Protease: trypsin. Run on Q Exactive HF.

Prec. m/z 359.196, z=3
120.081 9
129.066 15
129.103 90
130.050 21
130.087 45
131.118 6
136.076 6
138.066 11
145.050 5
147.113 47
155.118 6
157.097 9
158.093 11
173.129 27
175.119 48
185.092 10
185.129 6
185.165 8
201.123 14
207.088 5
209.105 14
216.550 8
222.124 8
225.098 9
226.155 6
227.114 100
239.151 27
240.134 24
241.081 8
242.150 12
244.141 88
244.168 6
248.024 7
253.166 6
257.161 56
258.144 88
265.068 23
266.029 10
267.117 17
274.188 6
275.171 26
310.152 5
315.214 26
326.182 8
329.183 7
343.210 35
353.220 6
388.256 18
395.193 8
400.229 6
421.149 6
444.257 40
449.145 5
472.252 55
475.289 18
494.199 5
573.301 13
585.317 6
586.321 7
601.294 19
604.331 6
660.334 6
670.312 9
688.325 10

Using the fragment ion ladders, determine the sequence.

The precursor m/z of 359.196 at charge 3+ translates to a neutral mass of 1074.566 Da.

Stepping through the y ions from the C-terminus, beginning from water plus a proton (19.018):
y1 147.113: +128.095 = K
y2 275.171: +128.058 = Q
y3 388.256: +113.085 = L/I
y4 475.289: +87.033 = S
y5 604.331: +129.042 = E
Last y ion to whole peptide (MH+): 471.24 = a gap that this step does not resolve

Starting from a proton (1.007), the b series reads from the N-terminus:
b2 244.141: +243.134 = a gap consistent with D + K, or R + S
b3 343.210: +99.069 = V
b4 472.252: +129.042 = E
b5 601.294: +129.042 = E
b6 688.325: +87.031 = S
MH+ less water exceeds the last b ion by 369.24, corresponding to a gap that this step does not resolve

That gives (243.134 Da)VEESLQK; these steps do not settle the rest. Read L as L or I.

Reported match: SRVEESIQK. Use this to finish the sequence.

The gap of 243.134 is SR, calculated 243.133.
The whole peptide comes to 1074.567 Da, against 1074.566 measured.

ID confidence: 99%
Peak annotations:
| m/z | ion |
|---|---|
| 227.114 | b2-NH3 |
| 129.103 | y1-H2O |
| 244.141 | b2 |
| 258.144 | y2-NH3 |
| 257.161 | y2-H2O |
| 472.252 | b4 |
| 147.113 | y1 |
| 130.087 | y1-NH3 |
| 444.257 | a4 |
| 343.210 | b3 |
| 173.129 | SI-CO internal |
| 275.171 | y2 |
| 315.214 | a3 |
| 601.294 | b5 |
| 388.256 | y3 |
| 475.289 | y4 |
| 201.123 | SI internal |
| 573.301 | a5 |
| 242.150 | IQ internal |
| 688.325 | b6 |
| 670.312 | b6-H2O |
| 326.182 | b3-NH3 |
| 329.183 | SIQ internal |
| 586.321 | y5-H2O |
| 604.331 | y5 |
| 660.334 | a6 |